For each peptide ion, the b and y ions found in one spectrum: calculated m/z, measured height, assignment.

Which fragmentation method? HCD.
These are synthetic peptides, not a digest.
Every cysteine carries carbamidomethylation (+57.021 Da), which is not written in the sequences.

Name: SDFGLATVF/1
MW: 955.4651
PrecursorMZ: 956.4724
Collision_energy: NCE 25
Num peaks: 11
265.15 9 y2
350.13 6 b3
366.20 4 y3
407.16 36 b4
437.24 10 y4
520.24 76 b5
550.32 3 y5
591.28 100 b6
692.33 90 b7
754.41 5 y7
791.39 54 b8

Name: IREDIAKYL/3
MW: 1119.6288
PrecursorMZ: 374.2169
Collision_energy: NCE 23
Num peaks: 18
132.10 5 y1
247.65 3 y4++
257.63 20 b4++
270.19 3 b2
295.17 16 y2
304.19 2 y5++
314.18 1 b5++
399.24 4 b3
413.74 1 b7++
423.26 14 y3
494.30 48 y4
504.28 17 y8++
514.26 100 b4
607.38 2 y5
627.35 13 b5
698.38 4 b6
722.41 1 y6
826.48 2 b7

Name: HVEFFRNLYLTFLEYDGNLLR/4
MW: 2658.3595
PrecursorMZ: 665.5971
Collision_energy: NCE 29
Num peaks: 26
175.12 15 y1
237.13 17 b2
288.20 15 y2
344.19 2 y6++
366.18 2 b3
401.29 8 y3
425.72 14 y7++
474.25 3 b11+++
515.33 10 y4
522.27 17 b8++
572.35 66 y5
603.81 41 b9++
660.35 51 b10++
687.38 80 y6
710.87 100 b11++
784.41 46 b12++
840.95 29 b13++
841.44 27 y20+++
850.44 85 y7
905.47 34 b14++
979.48 46 y8
1043.54 6 b8
1092.57 9 y9
1206.61 4 b9
1319.69 5 b10
1420.74 5 b11

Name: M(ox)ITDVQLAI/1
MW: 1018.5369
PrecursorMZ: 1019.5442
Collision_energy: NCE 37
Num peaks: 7
132.10 2 y1
203.14 6 y2
261.13 100 b2
362.17 37 b3
477.20 87 b4
576.27 19 b5
704.33 4 b6

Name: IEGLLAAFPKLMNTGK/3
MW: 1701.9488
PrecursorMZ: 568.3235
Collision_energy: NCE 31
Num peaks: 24
147.11 4 y1
204.13 11 y2
243.13 45 b2
300.16 38 b3
305.18 7 y3
396.23 3 y7++
413.24 6 b4
419.22 8 y4
444.75 20 y8++
518.29 14 y9++
550.27 9 y5
553.80 14 y10++
589.32 39 y11++
645.87 46 y12++
663.35 13 y6
702.41 10 y13++
730.92 96 y14++
791.44 7 y7
795.44 55 y15++
888.50 100 y8
1035.57 37 y9
1106.60 34 y10
1177.64 30 y11
1290.72 5 y12

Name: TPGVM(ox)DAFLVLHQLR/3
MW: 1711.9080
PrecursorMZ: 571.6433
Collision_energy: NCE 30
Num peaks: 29
175.12 10 y1
199.11 20 b2
256.13 12 b3
277.16 36 y4++
288.20 9 y2
333.71 26 y5++
355.20 7 b4
383.24 19 y6++
416.26 35 y3
439.78 9 y7++
513.32 3 y8++
548.83 13 y9++
553.32 100 y4
606.35 11 y10++
617.26 6 b6
666.40 90 y5
679.87 34 y11++
688.30 14 b7
729.40 9 y12++
757.91 40 y13++
765.47 50 y6
806.44 12 y14++
835.37 26 b8
878.56 22 y7
948.45 20 b9
1025.63 10 y8
1047.52 8 b10
1096.66 5 y9
1211.69 2 y10

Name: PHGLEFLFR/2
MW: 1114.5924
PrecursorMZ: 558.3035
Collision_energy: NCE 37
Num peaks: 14
175.12 23 y1
235.12 60 b2
292.14 5 b3
322.19 6 y2
405.22 1 b4
435.27 4 y3
509.78 57 y8++
534.27 1 b5
582.34 18 y4
681.34 2 b6
711.38 14 y5
824.47 19 y6
881.49 100 y7
1018.55 10 y8